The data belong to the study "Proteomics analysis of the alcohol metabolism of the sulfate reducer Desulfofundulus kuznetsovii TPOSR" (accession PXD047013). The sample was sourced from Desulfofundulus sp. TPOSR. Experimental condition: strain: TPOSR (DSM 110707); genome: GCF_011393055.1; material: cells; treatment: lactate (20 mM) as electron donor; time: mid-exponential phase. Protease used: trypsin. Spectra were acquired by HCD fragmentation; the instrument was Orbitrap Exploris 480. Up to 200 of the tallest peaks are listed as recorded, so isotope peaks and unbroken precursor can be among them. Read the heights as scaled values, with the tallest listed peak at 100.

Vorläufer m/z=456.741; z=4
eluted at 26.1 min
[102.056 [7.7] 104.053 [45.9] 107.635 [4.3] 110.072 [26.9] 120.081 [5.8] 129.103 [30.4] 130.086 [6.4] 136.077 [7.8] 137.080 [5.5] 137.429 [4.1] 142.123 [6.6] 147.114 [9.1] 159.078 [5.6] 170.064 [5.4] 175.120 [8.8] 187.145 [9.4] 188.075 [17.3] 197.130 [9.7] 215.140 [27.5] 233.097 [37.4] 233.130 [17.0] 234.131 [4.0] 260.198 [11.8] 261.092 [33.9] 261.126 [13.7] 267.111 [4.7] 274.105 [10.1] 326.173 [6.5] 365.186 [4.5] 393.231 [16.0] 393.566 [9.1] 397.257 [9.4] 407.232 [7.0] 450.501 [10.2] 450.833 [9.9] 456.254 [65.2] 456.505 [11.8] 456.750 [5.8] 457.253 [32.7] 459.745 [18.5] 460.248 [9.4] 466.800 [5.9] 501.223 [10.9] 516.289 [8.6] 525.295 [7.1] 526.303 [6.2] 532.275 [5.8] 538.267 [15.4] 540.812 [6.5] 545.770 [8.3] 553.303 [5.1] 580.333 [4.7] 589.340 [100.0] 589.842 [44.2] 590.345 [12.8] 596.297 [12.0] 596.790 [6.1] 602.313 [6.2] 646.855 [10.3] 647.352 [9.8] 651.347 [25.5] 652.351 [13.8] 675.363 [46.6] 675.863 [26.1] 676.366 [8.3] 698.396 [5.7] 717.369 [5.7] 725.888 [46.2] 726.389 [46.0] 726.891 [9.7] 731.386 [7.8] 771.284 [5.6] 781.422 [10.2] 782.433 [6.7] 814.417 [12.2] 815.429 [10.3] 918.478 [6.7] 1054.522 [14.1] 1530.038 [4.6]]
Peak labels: 102.056 (immonium E), 104.053 (immonium M), 110.072 (immonium H), 129.103 (y_1-H2O), 130.086 (y_1-NH3), 147.114 (y_1), 159.078 (int. TG), 187.145 (int. LT-CO), 197.130 (int. LT-H2O), 215.140 (int. LT), 233.097 (a_2), 260.198 (y_2), 261.092 (b_2), 267.111 (int. EH), 274.105 (int. TGD), 393.231 (y_10^3+), 393.566 (y_10^3+ isotope), 397.257 (y_3), 540.812 (y_9^2+), 580.333 (y_10-H2O^2+), 589.340 (y_10^2+), 589.842 (y_10^2+ isotope), 590.345 (y_10^2+ 2nd isotope), 646.855 (y_11^2+), 647.352 (y_11^2+ isotope), 675.363 (y_12^2+), 675.863 (y_12^2+ isotope), 676.366 (y_12^2+ 2nd isotope), 717.369 (y_13-NH3^2+), 725.888 (y_13^2+), 726.389 (y_13^2+ isotope), 726.891 (y_13^2+ 2nd isotope)
Candidate: MELTGDPDRALVEHLK - 99%
PTMs: none
Elemental formula: C78H130N22O26S
Explained intensity: 58%
Precursor neutral mass: 1822.935 Da
Stretches of unproven order: M1-E2, D8-E13